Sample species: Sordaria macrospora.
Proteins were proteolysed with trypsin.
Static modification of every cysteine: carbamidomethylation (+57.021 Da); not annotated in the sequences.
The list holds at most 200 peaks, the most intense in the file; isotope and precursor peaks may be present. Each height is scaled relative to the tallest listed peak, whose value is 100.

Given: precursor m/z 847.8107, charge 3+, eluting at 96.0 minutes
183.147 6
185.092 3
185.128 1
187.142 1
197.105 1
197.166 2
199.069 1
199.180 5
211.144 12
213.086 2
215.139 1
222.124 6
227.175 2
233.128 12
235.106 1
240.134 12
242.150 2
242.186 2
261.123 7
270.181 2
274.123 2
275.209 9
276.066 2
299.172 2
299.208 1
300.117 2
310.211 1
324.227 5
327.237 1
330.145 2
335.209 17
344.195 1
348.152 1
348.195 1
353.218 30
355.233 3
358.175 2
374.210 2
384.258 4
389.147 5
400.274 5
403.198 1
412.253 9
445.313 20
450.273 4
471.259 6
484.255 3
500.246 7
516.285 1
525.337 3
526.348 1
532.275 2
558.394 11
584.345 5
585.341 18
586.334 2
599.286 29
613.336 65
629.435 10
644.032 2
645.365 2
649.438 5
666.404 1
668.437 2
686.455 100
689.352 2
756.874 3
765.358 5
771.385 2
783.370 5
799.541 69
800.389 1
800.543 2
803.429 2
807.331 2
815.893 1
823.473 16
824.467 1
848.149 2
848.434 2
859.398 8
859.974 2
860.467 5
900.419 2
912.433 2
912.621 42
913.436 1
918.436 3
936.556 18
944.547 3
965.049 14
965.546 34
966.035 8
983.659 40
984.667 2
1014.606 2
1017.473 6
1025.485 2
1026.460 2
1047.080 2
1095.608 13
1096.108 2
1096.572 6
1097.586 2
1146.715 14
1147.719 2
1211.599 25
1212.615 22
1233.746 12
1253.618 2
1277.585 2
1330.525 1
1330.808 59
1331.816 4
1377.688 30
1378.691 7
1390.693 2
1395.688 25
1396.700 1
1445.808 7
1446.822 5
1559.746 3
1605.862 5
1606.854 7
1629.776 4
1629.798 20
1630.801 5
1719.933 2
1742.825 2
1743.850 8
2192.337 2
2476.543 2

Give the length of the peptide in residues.
Number of residues: 23.

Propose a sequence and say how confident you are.
(-17.03)-QKLPYPLLCDPSYALIGAIGLKK - very high

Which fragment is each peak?
PS internal = 185.092, AL internal = 185.128, LL-CO internal = 199.180, LP internal = 211.144, DP internal = 213.086, b2-H2O = 222.124, LL internal = 227.175, PY-CO internal = 233.128, YA internal = 235.106, b2 = 240.134, IGA internal = 242.150, KL internal = 242.186, PY internal = 261.123, LC internal = 274.123, y2 = 275.209, CD internal = 276.066, GAIG internal = 299.172, GLK internal = 299.208, DPS internal = 300.117, PLL internal = 324.227, b3-H2O = 335.209, b3 = 353.218, ALIG internal = 355.233, PYP internal = 358.175, LPY internal = 374.210, LCD internal = 389.147, y8^2 = 400.274, y4 = 445.313, b4 = 450.273, LPYP internal = 471.259, PLLC internal = 484.255, PSYAL internal = 532.275, y5 = 558.394, PYPLL internal = 584.345, a5 = 585.341, PLLCD internal = 599.286, b5 = 613.336, y6 = 629.435, y7 = 686.455, b12-H2O^2 = 689.352, b13-NH3^2 = 771.385, y8 = 799.541, y8 isotope = 800.543, y15^2 = 803.429, b7 = 823.473, y16^2 = 859.974, y9 = 912.621, b8 = 936.556, y18^2 = 965.049, y10 = 983.659, y10 isotope = 984.667, b9 = 1096.572, y11 = 1146.715, y11 isotope = 1147.719, b10 = 1211.599, y12 = 1233.746, y13 = 1330.808, y13 isotope = 1331.816, b12-H2O = 1377.688, b12-H2O isotope = 1378.691, b12 = 1395.688, b12 isotope = 1396.700, y14 = 1445.808, y14 isotope = 1446.822, y15 = 1605.862, y15 isotope = 1606.854, b14 = 1629.798, b14 isotope = 1630.801

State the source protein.
thioredoxin-dependent peroxiredoxin (SMACR_05546, A0A8S8ZXN1), residues 173 to 195.